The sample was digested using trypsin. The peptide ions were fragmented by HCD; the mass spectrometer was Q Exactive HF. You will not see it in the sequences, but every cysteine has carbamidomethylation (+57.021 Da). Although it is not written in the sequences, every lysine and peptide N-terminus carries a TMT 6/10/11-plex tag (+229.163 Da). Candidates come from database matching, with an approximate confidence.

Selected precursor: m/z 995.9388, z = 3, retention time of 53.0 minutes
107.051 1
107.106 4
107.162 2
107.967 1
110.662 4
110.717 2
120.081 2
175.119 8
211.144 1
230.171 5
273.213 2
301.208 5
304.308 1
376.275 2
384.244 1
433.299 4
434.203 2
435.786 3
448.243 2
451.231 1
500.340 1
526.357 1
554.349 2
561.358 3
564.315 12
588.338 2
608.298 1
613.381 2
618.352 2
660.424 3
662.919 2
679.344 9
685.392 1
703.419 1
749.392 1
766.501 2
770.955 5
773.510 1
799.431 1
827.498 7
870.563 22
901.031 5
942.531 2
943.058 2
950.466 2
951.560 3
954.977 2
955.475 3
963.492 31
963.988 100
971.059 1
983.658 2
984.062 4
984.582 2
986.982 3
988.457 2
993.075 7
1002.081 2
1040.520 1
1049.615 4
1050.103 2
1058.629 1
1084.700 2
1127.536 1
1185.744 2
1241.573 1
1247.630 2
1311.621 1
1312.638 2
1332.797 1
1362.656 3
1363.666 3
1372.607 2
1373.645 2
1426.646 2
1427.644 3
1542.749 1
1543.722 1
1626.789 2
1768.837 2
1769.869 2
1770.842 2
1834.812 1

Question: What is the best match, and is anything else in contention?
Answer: EIEKPVAVSELFTTLPIVQGK (confidence 0.99)

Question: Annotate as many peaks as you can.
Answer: y1 = 376.275, y2 = 433.299, y3 = 561.358, y4 = 660.424, y5 = 773.510, y6 = 870.563, y6 2+ = 435.786, y8 = 1084.700, y9 = 1185.744, b7 2+ = 613.381, b8 2+ = 662.919, b10 2+ = 770.955, b11 2+ = 827.498, b12 2+ = 901.031, b13 2+ = 951.560, b14 2+ = 1002.081, b15 2+ = 1058.629, b14-H2O 2+ = 993.075, b15-H2O 2+ = 1049.615, b15-NH3 2+ = 1050.103, imm F = 120.081, whole tag = 230.171

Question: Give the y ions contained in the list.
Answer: y1, y2, y3, y4, y5, y6, y8 and y9.

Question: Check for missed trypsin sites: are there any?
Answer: No missed cleavages.

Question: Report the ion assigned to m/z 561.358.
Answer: The ion y3 gives the peak at m/z 561.358; it corresponds to the last 3 residues (QGK), charge 1+.